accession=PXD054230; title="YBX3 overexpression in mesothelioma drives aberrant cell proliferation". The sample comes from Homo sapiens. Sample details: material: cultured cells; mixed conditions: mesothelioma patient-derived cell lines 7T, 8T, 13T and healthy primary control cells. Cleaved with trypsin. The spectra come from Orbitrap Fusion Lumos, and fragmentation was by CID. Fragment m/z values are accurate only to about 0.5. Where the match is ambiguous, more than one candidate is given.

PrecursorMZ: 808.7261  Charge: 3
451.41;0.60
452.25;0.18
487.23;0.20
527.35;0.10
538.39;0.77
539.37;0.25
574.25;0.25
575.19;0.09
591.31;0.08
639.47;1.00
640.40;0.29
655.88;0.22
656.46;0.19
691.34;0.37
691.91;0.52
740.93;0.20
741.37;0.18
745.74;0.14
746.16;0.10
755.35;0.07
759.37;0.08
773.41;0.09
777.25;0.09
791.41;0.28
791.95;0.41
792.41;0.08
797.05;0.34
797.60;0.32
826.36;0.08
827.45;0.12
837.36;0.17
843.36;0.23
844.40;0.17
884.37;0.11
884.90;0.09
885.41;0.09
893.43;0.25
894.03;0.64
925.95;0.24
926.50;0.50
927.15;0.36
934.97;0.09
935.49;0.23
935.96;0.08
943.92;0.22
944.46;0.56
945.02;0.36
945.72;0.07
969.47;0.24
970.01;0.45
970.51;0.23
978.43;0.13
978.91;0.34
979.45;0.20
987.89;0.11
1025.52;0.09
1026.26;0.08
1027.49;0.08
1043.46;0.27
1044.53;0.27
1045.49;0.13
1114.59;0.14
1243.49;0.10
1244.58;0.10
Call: NNEESPTATVAEQGEDITSK[TMTpro] (prob. 0.99)
PTMs: a TMTpro tag on K20
Calculated monoisotopic mass: 2423.1624 Da
Explained intensity: 50%
Bonds covered: 11 of 19
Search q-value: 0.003
Source protein: Peptidyl-prolyl cis-trans isomerase FKBP5 (FKBP5, Q13451)
Protein's organism: Homo sapiens
Neutral mass: 2423.156 Da
Order not fixed by the main ion series: N1-E4, P6-A8, G14-I17
Assigned peaks:
451.41 → y1
452.25 → y1 M+1
487.23 → b4
527.35 → y7++
538.39 → y2
539.37 → y2 M+1
574.25 → b5
575.19 → b5 M+1
591.31 → y8++
639.47 → y3
640.40 → y3 M+1
655.88 → y9++
691.34 → y10++
740.93 → y11++
755.35 → b7-NH3
791.41 → y12++
826.36 → b8-NH3
843.36 → b8
893.43 → b17++
925.95 → y15++
934.97 → b18-H2O++
943.92 → b18++
944.46 → b9
969.47 → y16++
978.43 → b19-H2O++
1043.46 → b10
1114.59 → b11
1243.49 → b12